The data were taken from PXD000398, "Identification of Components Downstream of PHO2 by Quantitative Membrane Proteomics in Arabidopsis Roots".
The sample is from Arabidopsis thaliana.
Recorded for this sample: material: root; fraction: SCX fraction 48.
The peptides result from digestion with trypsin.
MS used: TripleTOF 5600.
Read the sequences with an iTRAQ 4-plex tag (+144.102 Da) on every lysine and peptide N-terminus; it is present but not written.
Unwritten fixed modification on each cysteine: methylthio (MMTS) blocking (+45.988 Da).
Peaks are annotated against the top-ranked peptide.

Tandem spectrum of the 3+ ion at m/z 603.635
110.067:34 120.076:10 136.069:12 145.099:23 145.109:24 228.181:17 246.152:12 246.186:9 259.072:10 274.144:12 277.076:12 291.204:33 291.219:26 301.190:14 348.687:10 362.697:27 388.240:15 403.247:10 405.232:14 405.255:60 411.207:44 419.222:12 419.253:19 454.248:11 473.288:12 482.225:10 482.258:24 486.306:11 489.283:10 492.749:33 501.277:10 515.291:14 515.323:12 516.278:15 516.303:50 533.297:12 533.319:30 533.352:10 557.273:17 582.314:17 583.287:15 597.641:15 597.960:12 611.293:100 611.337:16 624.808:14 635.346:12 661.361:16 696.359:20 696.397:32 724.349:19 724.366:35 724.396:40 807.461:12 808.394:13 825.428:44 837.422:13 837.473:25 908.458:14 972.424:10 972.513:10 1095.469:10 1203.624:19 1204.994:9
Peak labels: cleaved tag (145.109); a1 (246.152); y1 (291.219); y4(2+) (348.687); b5(2+) (362.697); y2 (405.255); b2 (411.207); a3 (454.248); b7(2+) (492.749); y3 (533.319); b8(2+) (557.273); parent-64(3+) (582.314); parent-18(3+) (597.641); parent-17(3+) (597.960); b4 (611.293); b5 (724.366); y5-17 (808.394); y5 (825.428); b6 (837.473); y6-64 (908.458)
Peptide matches:
#1 EHAELLM(ox)EYQNK [high, 99%]
PTMs: oxidation on M7 | Formula: C73[13C]6H125N19[15N]2O25S | Intensity explained: 44% | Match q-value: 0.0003 | Observed mass: 1807.883 Da